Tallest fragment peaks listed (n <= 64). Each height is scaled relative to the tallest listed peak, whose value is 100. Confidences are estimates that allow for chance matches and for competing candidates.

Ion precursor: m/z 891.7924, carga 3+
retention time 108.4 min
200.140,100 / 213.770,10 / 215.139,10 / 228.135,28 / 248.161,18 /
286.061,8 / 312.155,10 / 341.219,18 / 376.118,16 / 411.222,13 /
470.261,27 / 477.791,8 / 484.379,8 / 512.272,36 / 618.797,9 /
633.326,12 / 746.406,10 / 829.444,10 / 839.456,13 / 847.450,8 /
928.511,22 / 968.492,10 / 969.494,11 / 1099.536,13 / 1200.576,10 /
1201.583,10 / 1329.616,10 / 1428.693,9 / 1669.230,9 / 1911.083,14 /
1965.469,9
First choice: (+57.02)-GILEYLTVAEVVETMEDLVTYTK (70%)
Precursor neutral mass: 2672.355 Da
Fragment assignments:
y2: 248.161
y3: 411.222
y4: 512.272
y7: 839.456
y8: 968.492
y9: 1099.536
y10: 1200.576
y11: 1329.616
y12: 1428.693
b2: 228.135
b3: 341.219
b4: 470.261
b5: 633.326
b6: 746.406
b7: 847.450
b7-H2O: 829.444
b8-H2O: 928.511
a2: 200.140
internal-LT: 215.139
internal-MED: 376.118
y8 iso1: 969.494
y10 iso1: 1201.583

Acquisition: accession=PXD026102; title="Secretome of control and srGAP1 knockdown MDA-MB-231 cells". Source species: Homo sapiens. Sample conditions: strain: MDA-MB-231; material: conditioned medium (secretome); health: breast cancer; time: 48 h conditioning. Enzyme used for proteolysis: trypsin. The experiment used Q Exactive HF as its mass spectrometer.